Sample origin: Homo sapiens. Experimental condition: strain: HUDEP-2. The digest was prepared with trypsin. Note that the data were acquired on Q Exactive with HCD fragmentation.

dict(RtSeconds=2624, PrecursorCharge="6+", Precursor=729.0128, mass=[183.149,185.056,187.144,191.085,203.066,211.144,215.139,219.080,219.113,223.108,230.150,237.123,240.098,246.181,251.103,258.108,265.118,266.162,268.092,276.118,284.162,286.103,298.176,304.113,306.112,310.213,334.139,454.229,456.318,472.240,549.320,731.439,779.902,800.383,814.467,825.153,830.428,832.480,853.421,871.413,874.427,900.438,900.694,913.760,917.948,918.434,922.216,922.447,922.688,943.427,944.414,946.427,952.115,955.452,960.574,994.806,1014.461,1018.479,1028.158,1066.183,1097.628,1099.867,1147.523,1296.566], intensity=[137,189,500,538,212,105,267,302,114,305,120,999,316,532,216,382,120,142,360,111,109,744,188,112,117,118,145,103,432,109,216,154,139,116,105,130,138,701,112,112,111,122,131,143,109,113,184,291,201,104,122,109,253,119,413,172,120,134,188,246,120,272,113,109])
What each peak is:
* 246.181 = y_2 +VK
* 456.318 = y_4 +PI
* 731.439 = y_7 +STS
* 832.480 = y_8 +T
* 960.574 = y_9 +K
* 1097.628 = y_10 +H
* 549.320 = y_10++
* 779.902 = y_14++
* 830.428 = y_15++ +T
* 955.452 = y_17++ +SY
* 1028.158 = y_26+++
* 203.066 = b_2 +DS
* 304.113 = b_3 +T
* 814.467 = y_8-H2O
* 185.056 = b_2-H2O
* 286.103 = b_3-H2O
* 276.118 = a_3
* 298.176 = internal-SPI
* 306.112 = internal-SMS
* 310.213 = internal-PIV
Best hit: DSTYSMSSTLTLTKDEYERHNSYTC[Carbamidomethyl]EATHKTSTSPIVK (probable, 90%)
Precursor error: +3.9 ppm
Bonds covered: 12 of 37
Neutral mass: 4368.033 Da